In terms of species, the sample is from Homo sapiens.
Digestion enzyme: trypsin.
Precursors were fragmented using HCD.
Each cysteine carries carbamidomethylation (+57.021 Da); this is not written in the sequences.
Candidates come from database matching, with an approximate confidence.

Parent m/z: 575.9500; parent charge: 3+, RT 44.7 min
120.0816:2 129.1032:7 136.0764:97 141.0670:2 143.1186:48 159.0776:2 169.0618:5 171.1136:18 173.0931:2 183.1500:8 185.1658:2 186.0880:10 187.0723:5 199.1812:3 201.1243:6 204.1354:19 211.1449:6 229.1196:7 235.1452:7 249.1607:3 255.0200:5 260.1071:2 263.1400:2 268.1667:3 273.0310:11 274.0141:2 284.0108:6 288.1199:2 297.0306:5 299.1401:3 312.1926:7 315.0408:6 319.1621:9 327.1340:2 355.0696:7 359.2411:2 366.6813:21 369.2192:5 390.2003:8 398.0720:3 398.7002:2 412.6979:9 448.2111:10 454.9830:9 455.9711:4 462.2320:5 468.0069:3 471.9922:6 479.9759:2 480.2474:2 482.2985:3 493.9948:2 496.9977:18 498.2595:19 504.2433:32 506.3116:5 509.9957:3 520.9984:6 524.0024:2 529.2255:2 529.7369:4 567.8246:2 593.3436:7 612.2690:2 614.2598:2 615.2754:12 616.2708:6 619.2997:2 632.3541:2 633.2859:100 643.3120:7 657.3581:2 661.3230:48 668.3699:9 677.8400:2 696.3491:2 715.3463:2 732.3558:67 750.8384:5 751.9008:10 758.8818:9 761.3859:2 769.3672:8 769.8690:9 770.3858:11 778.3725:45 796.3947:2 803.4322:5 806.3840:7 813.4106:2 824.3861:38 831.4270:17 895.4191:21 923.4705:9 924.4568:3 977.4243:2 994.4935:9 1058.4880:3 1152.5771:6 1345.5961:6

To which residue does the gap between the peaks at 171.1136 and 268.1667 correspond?
It works out to 97.0531, which fits proline (P) (residue mass 97.0528).

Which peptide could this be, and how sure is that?
GLPLTGEYYVENADGK (near certain, 99%)

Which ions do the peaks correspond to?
{"129.1032": "y1-H2O", "136.0764": "immonium Y", "141.0670": "int. TG-H2O", "143.1186": "a2", "159.0776": "int. TG", "169.0618": "int. GE-H2O", "171.1136": "b2", "183.1500": "int. LP-CO", "186.0880": "int. NA", "187.0723": "int. GE", "201.1243": "int. VE-CO", "204.1354": "y2", "211.1449": "int. LP", "229.1196": "int. VE", "235.1452": "int. YV-CO", "263.1400": "int. YV", "268.1667": "b3", "288.1199": "int. TGE", "299.1401": "int. YY-CO", "312.1926": "int. PLT", "319.1621": "y3", "327.1340": "int. YY", "366.6813": "y7^2", "390.2003": "y4", "448.2111": "y8^2", "482.2985": "b5", "498.2595": "int. PLTGE", "504.2433": "y5", "614.2598": "y11-NH3^2", "615.2754": "y6-H2O", "633.2859": "y6", "661.3230": "int. PLTGEY", "668.3699": "b7", "732.3558": "y7", "769.3672": "y14-H2O^2", "769.8690": "y14-H2O^2+i", "778.3725": "y14^2", "803.4322": "a8", "813.4106": "b8-H2O", "831.4270": "b8", "895.4191": "y8", "994.4935": "b9", "1058.4880": "y9", "1345.5961": "y12"}

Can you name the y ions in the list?
y2, y3, y4, y5, y6, y7, y8, y9, y12 and y14.

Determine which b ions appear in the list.
b2, b3, b5, b7, b8 and b9.

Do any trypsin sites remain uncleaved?
None were missed.

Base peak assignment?
Peak m/z 633.2859 -> y6: the last 6 residues (ENADGK), charge 1+.